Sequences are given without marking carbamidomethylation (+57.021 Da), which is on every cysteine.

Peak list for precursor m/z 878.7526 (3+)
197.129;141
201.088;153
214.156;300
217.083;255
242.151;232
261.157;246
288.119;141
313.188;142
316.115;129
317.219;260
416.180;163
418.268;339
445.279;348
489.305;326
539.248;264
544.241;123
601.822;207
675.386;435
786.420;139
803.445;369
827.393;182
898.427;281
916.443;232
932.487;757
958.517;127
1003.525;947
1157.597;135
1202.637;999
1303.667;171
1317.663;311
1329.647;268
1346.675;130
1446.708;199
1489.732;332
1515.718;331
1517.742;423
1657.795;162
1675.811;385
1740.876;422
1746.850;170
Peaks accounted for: none
Matches: unknown
Neutral mass: 2633.236 Da

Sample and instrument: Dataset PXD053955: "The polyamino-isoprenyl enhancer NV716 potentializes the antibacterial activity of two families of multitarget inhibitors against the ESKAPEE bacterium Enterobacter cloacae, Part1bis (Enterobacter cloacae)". Taxon: Enterobacter cloacae. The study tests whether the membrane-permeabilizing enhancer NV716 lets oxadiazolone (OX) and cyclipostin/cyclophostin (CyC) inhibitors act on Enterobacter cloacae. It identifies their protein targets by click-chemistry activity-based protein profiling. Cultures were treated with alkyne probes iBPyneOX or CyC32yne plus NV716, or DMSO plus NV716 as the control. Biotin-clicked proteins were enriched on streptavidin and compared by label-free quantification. Sample details: strain: ATCC 23355; material: cell lysate; extract: streptavidin enrichment of click-labelled proteins. Proteins were digested with trypsin. Data acquired on Q Exactive Plus. Processing: isotope clusters collapsed and converted to charge 1; other peaks left as measured.